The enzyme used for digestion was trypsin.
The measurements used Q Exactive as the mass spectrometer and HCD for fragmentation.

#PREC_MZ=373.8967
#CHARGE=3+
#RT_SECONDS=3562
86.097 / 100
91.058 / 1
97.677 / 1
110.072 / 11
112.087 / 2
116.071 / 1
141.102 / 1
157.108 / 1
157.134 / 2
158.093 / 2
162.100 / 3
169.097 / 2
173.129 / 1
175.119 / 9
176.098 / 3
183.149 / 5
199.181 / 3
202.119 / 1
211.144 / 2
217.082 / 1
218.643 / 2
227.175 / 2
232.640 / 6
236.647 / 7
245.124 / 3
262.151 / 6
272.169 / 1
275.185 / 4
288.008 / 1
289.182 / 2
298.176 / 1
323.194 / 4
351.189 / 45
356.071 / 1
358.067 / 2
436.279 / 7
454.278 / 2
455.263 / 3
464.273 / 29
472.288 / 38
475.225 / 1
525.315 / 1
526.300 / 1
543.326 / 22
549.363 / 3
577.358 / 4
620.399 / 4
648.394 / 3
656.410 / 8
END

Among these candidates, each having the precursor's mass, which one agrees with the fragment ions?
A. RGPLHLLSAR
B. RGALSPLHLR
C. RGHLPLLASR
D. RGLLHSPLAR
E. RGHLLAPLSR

E fits best. b and y ion matches: 1 for A, 1 for B, 7 for C, 5 for D and 14 for E.

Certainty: confident, 99%
What each peak is:
  86.097 imm(L/I)
  351.189 b3
  472.288 y4
  464.273 b4
  543.326 y5
  110.072 imm(H)
  175.119 y1
  656.410 y6
  436.279 a4
  236.647 y4^2+
  262.151 y2
  232.640 b4^2+
  183.149 internal PL-CO
  323.194 a3
  577.358 b5
  620.399 a6
  455.263 y4-NH3
  199.181 internal LL-CO
  648.394 b6
  245.124 y2-NH3
  176.098 b3^2+
  549.363 a5
  211.144 internal PL
  289.182 b5^2+
  169.097 internal AP
  454.278 y4-H2O
  112.087 imm(R-NH3)
  158.093 y1-NH3
  227.175 internal LL
  141.102 internal AP-CO
  157.108 y1-H2O
  526.300 y5-NH3
  525.315 y5-H2O
  298.176 internal PLS
  272.169 y5^2+